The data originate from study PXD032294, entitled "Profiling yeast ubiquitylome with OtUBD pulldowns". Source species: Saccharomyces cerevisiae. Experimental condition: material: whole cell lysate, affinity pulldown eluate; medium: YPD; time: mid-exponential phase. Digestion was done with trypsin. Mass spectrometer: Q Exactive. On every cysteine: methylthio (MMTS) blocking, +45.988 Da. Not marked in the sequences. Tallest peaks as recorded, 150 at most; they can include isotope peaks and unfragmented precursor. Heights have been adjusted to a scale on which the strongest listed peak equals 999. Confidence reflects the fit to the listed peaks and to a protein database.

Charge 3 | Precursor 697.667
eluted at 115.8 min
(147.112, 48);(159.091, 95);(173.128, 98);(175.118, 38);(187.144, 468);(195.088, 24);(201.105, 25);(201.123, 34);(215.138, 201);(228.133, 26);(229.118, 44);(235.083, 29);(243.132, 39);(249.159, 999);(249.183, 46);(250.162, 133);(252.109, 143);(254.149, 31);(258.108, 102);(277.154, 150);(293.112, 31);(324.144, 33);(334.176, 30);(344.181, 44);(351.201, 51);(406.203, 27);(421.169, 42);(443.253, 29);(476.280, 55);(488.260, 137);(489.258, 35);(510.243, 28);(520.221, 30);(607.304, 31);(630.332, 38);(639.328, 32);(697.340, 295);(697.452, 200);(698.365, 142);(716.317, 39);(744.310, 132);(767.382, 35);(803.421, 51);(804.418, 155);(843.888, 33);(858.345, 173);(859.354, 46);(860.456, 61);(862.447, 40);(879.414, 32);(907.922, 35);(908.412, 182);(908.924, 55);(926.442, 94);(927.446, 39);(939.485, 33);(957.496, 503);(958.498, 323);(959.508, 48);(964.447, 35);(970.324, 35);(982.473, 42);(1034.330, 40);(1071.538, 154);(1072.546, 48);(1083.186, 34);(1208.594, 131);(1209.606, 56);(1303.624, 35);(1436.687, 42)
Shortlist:
- YIGAEYWHNPGPFAHGFK, confident, 99%
Elemental formula: C102H131N25O24
Cleavages seen: 11 of 17
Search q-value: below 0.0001
From protein: Valine/tyrosine/tryptophan amino-acid permease 1 (TAT1, P38085)
Organism: Saccharomyces cerevisiae
Measured neutral mass: 2089.979 Da
Fragment ions: y1 147.112; imm W 159.091; internal-HG 195.088; a2 249.159; a2 13C 250.162; internal-HN 252.109; internal-GAE 258.108; b2 277.154; internal-EY 293.112; internal-WH 324.144; b3 334.176; y3 351.201; internal-GAEY 421.169; y4 488.260; internal-PFAHG 510.243; y7 803.421; y14++ 843.888; y15++ 879.414; y16++ 907.922; y9 957.496; y9 13C 958.498; y9 13C2 959.508; y17++ 964.447; y10 1071.538; y10 13C 1072.546; y11 1208.594; y11 13C 1209.606